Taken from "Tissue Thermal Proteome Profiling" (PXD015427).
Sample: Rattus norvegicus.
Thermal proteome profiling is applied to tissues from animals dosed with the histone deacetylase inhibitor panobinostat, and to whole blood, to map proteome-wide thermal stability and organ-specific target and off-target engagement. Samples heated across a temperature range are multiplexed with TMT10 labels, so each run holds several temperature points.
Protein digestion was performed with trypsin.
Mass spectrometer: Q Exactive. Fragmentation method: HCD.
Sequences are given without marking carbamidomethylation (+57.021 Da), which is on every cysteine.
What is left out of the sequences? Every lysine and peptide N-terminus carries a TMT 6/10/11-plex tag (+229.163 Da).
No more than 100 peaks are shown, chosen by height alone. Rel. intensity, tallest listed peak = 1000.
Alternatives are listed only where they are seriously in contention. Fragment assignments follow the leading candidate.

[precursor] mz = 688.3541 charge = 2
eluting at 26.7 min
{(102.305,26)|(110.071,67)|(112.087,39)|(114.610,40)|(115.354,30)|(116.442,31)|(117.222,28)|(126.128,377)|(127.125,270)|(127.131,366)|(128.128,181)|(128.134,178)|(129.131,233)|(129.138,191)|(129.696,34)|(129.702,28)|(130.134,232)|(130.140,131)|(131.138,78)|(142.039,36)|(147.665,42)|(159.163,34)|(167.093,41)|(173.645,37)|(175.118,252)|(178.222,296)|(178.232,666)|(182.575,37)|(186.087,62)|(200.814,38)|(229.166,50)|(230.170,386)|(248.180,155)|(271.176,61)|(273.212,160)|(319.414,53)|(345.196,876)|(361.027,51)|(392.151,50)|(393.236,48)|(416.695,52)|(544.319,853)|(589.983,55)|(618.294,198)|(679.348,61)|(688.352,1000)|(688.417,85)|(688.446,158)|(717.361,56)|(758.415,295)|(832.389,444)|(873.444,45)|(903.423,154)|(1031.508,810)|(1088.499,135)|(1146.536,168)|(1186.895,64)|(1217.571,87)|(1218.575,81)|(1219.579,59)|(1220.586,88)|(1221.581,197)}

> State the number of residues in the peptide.
11 residues long.

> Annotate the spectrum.
ion	m/z
y1 +R	175.12
y5	544.32
y7 +VD	758.42
y8 +D	873.44
y10 +GT	1031.51
b1 +N(deam)	345.20
b4 +GTD	618.29
b5 +V	717.36
b6 +D	832.39
b7 +A	903.42
b9 +AN	1088.50
y2-17	271.18
prec-18^2	679.35
prec^2	688.35
int(AN)	186.09
immonium R-17	112.09
intact tag	230.17
tag reporter	126.13
tag reporter	127.13
tag reporter	127.13
tag reporter	128.13
tag reporter	128.13
tag reporter	129.13
tag reporter	129.14
tag reporter	130.13
tag reporter	130.14
tag reporter	131.14

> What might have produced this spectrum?
1. N(deam)GTDVDAANLR (near certain)

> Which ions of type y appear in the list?
y1, y5, y7, y8 and y10.